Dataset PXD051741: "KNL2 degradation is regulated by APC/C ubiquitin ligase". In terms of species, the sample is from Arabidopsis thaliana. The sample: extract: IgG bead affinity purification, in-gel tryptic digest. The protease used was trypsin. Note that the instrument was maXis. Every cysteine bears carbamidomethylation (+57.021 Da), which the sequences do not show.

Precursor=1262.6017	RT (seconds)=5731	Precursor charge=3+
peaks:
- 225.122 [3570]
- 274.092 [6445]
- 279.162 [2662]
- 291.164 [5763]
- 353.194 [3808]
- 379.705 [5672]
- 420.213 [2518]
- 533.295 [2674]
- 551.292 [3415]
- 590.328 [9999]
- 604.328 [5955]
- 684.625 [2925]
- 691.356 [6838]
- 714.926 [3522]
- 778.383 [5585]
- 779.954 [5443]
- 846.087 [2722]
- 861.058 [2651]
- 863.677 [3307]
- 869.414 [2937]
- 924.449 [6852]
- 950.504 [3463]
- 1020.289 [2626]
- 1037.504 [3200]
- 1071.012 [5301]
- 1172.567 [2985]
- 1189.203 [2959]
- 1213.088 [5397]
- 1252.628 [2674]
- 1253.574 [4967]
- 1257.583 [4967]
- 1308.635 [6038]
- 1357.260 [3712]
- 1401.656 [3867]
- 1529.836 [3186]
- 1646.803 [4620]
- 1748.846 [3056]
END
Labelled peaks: 291.164 is y3+ +GSK, 420.213 is y4+ +E, 533.295 is y5+ +L, 604.328 is y6+ +A, 691.356 is y7+ +S, 778.383 is y8+ +S, 1646.803 is b15+, 1308.635 is b24++
Putative IDs:
#1 DQLTEVDLSDFVAGRPEAEALEVMNMFSSALEGSK (60%)
#2 something else (40%)
Precursor neutral mass: 3784.783 Da